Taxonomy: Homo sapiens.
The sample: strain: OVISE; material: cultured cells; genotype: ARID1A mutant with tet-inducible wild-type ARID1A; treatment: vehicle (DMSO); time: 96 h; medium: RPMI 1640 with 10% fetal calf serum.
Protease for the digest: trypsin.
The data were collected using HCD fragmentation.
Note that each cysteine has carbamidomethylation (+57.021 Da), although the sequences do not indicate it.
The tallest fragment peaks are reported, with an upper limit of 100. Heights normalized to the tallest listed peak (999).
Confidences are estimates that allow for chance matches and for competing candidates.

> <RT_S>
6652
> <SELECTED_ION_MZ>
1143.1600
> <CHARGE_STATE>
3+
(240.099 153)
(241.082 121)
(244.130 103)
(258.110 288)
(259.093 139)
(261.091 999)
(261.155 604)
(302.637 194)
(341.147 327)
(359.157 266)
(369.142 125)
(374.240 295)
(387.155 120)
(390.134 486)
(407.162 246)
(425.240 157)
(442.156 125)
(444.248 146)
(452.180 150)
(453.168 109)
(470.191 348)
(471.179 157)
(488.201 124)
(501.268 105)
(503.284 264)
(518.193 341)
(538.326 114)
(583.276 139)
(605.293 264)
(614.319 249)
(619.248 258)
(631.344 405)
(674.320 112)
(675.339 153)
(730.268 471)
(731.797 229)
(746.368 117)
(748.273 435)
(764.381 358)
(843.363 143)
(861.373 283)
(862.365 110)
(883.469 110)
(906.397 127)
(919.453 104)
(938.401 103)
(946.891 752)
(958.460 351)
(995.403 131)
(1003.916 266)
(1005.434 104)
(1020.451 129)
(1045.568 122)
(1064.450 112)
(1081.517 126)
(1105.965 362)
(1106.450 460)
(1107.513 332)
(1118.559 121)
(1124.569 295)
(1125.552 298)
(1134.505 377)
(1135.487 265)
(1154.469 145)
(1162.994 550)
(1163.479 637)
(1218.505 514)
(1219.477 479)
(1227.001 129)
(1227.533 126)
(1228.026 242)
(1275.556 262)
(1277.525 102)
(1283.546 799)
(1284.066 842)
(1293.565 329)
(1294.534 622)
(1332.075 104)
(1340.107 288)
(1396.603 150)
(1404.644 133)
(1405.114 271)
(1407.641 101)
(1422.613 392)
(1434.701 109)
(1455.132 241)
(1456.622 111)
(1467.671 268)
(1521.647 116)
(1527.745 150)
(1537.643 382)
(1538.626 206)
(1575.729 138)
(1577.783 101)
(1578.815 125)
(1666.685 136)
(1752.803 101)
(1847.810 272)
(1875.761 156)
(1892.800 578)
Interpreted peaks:
- b(2), 261.091
- y(21)++, 1283.546
- y(15)++, 946.891
- y(10), 1294.534
- y(2), 261.155
- y(15), 1892.800
- y(19)++, 1162.994
- y(20)-NH3++, 1218.505
- b(3), 390.134
- b(6)-H2O, 730.268
- b(6), 748.273
- y(5), 631.344
- y(11), 1422.613
- y(12), 1537.643
- y(9), 1134.505
- y(18)++, 1105.965
- int. NPEE, 470.191
- b(4), 518.193
- int. NPE, 341.147
- y(3), 374.240
- int. EQ, 258.110
- y(22)++, 1340.107
- b(7), 861.373
- int. EQT, 359.157
- y(16)++, 1003.916
- y(4), 503.284
- b(5), 619.248
- y(5)-NH3, 614.319
- y(24)++, 1455.132
- y(15)-NH3, 1875.761
- int. EQ-H2O, 240.099
- y(19)-NH3++, 1154.469
- b(7)-H2O, 843.363
- int. EE, 259.093
- y(13), 1666.685
- y(16)-NH3++, 995.403
- y(20)++, 1227.001
- y(8), 1020.451
- y(7), 906.397
- int. EEQ-H2O, 369.142
- int. EEQT, 488.201
- int. EE-H2O, 241.082
- int. EEQ, 387.155
- y(6), 746.368
- y(2)-NH3, 244.130
Peptide: MEEQTEILQNGFNPEEDKCNNCDQELNK selected as M+1
Assignment confidence: 90%
Modifications: only the fixed ones
Elemental formula: C138H216N40O56S3
Calculated monoisotopic mass: 3425.4446 Da
Bonds covered: 23 of 27
Neutral mass: 3426.458 Da (M+1 peak)
Residues the ladder does not order: M1-E2, G11-F12, P14-E15, N27-K28